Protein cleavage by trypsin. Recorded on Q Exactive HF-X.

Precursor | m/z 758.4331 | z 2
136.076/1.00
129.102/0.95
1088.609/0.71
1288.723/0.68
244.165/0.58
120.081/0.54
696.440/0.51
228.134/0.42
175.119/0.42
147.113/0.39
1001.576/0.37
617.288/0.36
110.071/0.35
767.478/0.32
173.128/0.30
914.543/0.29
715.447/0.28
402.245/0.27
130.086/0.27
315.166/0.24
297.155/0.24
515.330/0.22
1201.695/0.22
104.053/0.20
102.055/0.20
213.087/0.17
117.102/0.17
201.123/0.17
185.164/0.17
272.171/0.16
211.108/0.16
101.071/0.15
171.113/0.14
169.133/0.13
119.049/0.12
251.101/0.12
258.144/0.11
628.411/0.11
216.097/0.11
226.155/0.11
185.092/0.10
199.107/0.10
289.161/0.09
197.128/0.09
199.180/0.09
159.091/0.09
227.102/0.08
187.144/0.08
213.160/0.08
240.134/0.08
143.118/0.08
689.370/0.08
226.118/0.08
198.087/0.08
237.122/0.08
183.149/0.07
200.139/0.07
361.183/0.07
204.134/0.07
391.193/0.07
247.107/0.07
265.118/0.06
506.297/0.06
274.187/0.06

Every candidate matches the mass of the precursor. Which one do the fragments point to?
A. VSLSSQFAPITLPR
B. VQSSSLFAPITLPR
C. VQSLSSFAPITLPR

VQSLSSFAPITLPR, choice C.

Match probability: 99%
Fragment annotation: imm(Q) = 101.071 | imm(F) = 120.081 | y1 = 175.119 | a2 = 200.139 | b2-NH3 = 211.108 | b2 = 228.134 | y2 = 272.171 | b3-H2O = 297.155 | b3 = 315.166 | y6 = 696.440 | y7 = 767.478 | y8 = 914.543 | y9 = 1001.576 | y10 = 1088.609 | y11 = 1201.695 | y12 = 1288.723